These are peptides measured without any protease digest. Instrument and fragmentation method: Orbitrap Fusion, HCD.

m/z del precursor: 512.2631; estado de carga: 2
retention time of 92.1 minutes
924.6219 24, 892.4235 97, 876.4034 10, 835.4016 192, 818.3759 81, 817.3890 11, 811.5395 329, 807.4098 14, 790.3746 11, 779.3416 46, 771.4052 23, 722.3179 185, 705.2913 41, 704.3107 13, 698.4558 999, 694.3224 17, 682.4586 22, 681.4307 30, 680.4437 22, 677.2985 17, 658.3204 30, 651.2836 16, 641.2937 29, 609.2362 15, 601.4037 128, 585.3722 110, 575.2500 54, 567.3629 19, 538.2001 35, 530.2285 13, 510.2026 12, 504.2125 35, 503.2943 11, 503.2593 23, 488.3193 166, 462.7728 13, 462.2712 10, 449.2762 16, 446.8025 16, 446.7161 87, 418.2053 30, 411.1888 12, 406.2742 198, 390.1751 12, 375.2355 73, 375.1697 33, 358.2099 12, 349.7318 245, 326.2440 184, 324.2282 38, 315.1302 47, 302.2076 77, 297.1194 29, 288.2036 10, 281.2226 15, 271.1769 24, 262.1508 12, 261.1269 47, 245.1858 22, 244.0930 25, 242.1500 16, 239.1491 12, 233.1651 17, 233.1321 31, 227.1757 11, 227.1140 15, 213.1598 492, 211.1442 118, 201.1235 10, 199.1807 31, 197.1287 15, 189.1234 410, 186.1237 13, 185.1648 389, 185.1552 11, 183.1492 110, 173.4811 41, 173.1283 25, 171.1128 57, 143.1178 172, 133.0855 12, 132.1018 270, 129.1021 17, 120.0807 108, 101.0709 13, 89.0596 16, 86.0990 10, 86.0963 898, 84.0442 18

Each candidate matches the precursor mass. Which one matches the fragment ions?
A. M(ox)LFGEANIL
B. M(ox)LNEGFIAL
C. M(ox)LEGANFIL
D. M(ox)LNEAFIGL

The answer is D. The counts of b and y ions that match are 5 for A, 5 for B, 6 for C and 11 for D.

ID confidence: 0.99
Fragment assignments: imm. E-H2O 84.0442, imm. L/I 86.0963, imm. F 120.0807, y1 132.1018, y2-H2O 171.1128, y2 189.1234, b2-CH4SO 197.1287, a2 233.1321, b2 261.1269, NEA-H2O internal 297.1194, y3 302.2076, NEA internal 315.1302, b3 375.1697, y4 449.2762, p-H2O(2+) 503.2593, b4 504.2125, b5 575.2500, b6-CH4SO 658.3204, a6 694.3224, b6-H2O 704.3107, b6-NH3 705.2913, b6 722.3179, b7-CH4SO 771.4052, a7 807.4098, b7-H2O 817.3890, b7-NH3 818.3759, b7 835.4016, b8 892.4235